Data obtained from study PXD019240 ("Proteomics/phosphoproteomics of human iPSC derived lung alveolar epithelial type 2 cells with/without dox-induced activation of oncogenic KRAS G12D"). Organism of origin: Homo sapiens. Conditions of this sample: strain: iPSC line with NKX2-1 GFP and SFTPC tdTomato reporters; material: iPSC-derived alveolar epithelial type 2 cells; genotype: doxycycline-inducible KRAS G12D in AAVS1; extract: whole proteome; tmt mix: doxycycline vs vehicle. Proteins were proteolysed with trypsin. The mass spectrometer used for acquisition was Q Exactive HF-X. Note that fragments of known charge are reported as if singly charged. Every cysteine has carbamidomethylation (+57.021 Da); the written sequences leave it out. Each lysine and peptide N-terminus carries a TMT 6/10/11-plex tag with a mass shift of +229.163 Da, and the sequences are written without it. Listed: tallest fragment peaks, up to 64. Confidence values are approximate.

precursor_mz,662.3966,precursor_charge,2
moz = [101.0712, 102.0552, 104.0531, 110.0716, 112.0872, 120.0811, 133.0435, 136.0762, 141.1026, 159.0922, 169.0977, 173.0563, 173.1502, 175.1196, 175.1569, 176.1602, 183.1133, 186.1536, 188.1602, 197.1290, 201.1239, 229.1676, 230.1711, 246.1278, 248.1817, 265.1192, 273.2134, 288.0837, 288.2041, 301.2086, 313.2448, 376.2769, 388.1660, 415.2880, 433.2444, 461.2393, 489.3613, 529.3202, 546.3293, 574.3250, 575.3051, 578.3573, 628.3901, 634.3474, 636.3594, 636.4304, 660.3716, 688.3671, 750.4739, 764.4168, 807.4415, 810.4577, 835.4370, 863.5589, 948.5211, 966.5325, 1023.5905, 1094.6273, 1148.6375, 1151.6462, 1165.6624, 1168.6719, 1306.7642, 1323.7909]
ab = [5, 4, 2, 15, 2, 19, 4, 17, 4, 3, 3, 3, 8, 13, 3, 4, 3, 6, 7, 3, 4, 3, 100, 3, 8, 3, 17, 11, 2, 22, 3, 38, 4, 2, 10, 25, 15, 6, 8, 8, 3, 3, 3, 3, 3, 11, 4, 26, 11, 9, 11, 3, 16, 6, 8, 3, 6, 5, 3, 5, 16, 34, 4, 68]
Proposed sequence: ACLNFLK - high, 99%
PTMs: only the fixed ones
Elemental formula: C55[13C]8H104N12[15N]2O14S
Error: +0.0 ppm
Intensity explained: 64%
Bond coverage: 6 of 6
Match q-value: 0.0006
Protein match: Peptidyl-prolyl cis-trans isomerase-like 4 (PPIL4, Q8WUA2)
Protein positions: 24-30
Species: Homo sapiens
Observed mass: 1322.779 Da
Residues the ladder does not order: none
Peak assignments:
376.2769 y1
489.3613 y2
636.4304 y3
750.4739 y4
863.5589 y5
1023.5905 y6
301.2086 b1
461.2393 b2
574.3250 b3
688.3671 b4
835.4370 b5
948.5211 b6
273.2134 a1
433.2444 a2
546.3293 a3
660.3716 a4
807.4415 a5
1323.7909 p
388.1660 internal CLN
120.0811 imm. F
133.0435 imm. C(cam)
230.1711 cleaved tag